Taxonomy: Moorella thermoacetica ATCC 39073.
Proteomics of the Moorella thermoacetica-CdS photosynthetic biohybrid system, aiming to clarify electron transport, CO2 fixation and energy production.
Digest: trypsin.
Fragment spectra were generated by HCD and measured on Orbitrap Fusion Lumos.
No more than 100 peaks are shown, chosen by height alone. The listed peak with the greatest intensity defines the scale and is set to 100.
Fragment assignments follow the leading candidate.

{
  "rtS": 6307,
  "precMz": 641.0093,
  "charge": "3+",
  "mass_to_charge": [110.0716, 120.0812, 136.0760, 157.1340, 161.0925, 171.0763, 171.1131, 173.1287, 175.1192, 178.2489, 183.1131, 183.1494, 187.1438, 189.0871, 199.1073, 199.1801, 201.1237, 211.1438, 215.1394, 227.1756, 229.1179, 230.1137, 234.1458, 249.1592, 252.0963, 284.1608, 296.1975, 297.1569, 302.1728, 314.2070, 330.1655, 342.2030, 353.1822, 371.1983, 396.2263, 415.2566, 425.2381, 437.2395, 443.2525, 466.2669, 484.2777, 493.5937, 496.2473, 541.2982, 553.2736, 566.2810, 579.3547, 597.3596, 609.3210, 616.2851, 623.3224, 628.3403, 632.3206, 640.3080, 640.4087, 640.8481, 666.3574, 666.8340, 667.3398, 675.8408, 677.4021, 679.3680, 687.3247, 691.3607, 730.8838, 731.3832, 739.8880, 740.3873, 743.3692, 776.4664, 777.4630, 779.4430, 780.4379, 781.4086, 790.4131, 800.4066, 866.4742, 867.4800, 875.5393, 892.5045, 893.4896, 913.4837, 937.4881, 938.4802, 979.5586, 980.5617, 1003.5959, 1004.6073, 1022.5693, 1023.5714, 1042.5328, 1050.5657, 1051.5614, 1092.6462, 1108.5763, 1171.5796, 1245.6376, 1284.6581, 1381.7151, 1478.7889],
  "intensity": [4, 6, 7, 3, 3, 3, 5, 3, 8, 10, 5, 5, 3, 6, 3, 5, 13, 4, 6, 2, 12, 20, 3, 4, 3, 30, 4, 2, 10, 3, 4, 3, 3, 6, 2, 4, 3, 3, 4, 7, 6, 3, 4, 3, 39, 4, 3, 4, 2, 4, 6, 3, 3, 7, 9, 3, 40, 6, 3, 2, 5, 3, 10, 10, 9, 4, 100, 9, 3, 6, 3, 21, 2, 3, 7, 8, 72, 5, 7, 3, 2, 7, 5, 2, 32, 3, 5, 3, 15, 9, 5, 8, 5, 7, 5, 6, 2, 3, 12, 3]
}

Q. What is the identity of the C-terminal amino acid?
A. K, lysine.

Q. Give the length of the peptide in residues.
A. 17 residues in total.

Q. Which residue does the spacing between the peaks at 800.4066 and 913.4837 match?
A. Taking the difference yields 113.0771, in agreement with leucine or isoleucine (L/I), residue mass 113.0841.

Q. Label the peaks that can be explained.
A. 234.1458 y2 +SK, 371.1983 y3 +H, 616.2851 y5 +NM, 687.3247 y6 +A, 800.4066 y7 +L, 913.4837 y8 +L, 1042.5328 y9 +E, 1171.5796 y10 +E, 1284.6581 y11 +L, 1381.7151 y12 +P, 691.3607 y12++, 1478.7889 y13 +P, 739.8880 y13++, 790.4131 y14++ +T, 229.1179 b2 +LD, 342.2030 b3 +I, 443.2525 b4 +T, 730.8838 y13-H2O++, 781.4086 y14-H2O++, 425.2381 b4-H2O, 201.1237 a2, 314.2070 a3, 330.1655 internal DIT, 437.2395 internal PPLE, 566.2810 internal PPLEE, 679.3680 internal PPLEEL, 110.0716 imm. H, 731.3832 y13-H2O++ isotope, 740.3873 y13++ isotope

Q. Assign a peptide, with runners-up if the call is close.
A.
- LDITPPLEELLANMHSK, probability 99%
Probable second peptide in the scan: TSLLSILGSYAR/2 at m/z 640.87, with 175.1192 y1, 189.0871 b2, 302.1728 b3, 415.2566 b4, 553.2736 y5, 666.3574 y6, 779.4430 y7, 866.4742 y8, 979.5586 y9, 1092.6462 y10